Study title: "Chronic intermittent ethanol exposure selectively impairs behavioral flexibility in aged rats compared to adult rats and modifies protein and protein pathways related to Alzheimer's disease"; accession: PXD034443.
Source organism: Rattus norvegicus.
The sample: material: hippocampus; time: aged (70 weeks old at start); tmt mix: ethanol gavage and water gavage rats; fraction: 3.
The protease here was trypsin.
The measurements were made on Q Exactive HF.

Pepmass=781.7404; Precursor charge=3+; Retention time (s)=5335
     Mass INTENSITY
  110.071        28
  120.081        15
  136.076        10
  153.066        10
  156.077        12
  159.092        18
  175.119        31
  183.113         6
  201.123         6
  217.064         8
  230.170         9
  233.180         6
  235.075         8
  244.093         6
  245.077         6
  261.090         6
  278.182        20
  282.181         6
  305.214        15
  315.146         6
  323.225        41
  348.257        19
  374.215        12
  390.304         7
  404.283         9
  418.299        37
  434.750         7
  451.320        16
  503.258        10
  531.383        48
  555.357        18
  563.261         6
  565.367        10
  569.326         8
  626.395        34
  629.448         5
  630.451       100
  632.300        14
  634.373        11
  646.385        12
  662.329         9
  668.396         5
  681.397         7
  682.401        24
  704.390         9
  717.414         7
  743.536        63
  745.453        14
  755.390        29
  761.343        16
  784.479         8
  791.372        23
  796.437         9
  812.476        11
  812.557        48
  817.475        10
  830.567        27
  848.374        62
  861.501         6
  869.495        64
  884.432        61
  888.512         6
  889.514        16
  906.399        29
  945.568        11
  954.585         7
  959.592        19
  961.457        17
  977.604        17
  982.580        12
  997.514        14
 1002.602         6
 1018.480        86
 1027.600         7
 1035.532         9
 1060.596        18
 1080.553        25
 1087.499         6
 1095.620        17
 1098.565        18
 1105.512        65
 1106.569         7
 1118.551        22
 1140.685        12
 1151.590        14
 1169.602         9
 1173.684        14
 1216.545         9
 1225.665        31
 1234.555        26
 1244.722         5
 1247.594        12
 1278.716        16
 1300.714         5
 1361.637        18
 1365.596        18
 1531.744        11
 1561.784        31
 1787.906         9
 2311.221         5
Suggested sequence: (tmtpro)-LHAWGLNEVLDEVC(cam)LDR, 99%
Modifications: a TMTpro tag on the N-terminus and carbamidomethylation on C14
Formula: C97[13C]7H164N26[15N]2O31S
Precursor error: -0.8 ppm
Matched intensity: 26%
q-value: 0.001
Organism: Rattus norvegicus
Observed mass: 2342.199 Da
Cleavage: one end was not made by the enzyme
Order not fixed by the main ion series: V9-L10, C14-D16
Fragment assignments: 175.119 = y1; 563.261 = y4; 662.329 = y5; 791.372 = y6; 906.399 = y7; 1118.551 = y9; 1247.594 = y10; 1361.637 = y11; 1531.744 = y13; 418.299 = b1; 555.357 = b2; 278.182 = b2²⁺; 626.395 = b3; 812.476 = b4; 869.495 = b5; 982.580 = b6; 1225.665 = b8; 390.304 = a1; 784.479 = a4; 954.585 = a6; 315.146 = int AWG; 110.071 = immonium H; 159.092 = immonium W; 305.214 = whole tag
Another precursor seems to contribute: (tmtpro)-LIVISM(ox)MESGLSEEEAQR, charge 3, m/z 781.40; its peaks: 374.215 = y3; 503.258 = y4; 531.383 = b2; 630.451 = b3; 632.300 = y5; 743.536 = b4; 761.343 = y6; 830.567 = b5; 848.374 = y7; 961.457 = y8; 977.604 = b6; 1018.480 = y9; 1105.512 = y10; 1234.555 = y11; 1365.596 = y12